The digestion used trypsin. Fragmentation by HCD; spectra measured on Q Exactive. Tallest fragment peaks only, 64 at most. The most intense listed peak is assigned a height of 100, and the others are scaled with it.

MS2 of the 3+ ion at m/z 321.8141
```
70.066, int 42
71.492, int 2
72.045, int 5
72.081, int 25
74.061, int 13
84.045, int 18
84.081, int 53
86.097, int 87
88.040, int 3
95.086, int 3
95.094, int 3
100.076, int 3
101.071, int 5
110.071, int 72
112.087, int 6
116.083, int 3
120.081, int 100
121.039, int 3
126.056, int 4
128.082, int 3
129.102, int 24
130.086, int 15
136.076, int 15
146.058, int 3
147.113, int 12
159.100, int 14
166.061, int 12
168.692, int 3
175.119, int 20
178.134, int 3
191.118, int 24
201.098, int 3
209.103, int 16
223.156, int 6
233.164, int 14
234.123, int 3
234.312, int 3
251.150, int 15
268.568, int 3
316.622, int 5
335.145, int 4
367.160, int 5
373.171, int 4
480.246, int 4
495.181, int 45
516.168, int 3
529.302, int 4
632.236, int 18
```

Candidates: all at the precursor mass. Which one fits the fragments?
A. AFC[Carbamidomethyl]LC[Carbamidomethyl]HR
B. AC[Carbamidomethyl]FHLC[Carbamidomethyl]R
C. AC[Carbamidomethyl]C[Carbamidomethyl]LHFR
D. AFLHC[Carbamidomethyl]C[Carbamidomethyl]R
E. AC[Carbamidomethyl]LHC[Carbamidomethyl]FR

Selected: D, AFLHC[Carbamidomethyl]C[Carbamidomethyl]R.

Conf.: high, 99%
Fragment assignments: 86.097 [immonium L/I], 110.071 [immonium H], 112.087 [immonium R-NH3], 120.081 [immonium F], 175.119 [y(1)], 191.118 [a(2)], 223.156 [int. LH-CO], 251.150 [int. LH], 316.622 [y(4) 2+], 335.145 [y(2)], 373.171 [y(5) 2+], 495.181 [y(3)], 632.236 [y(4)]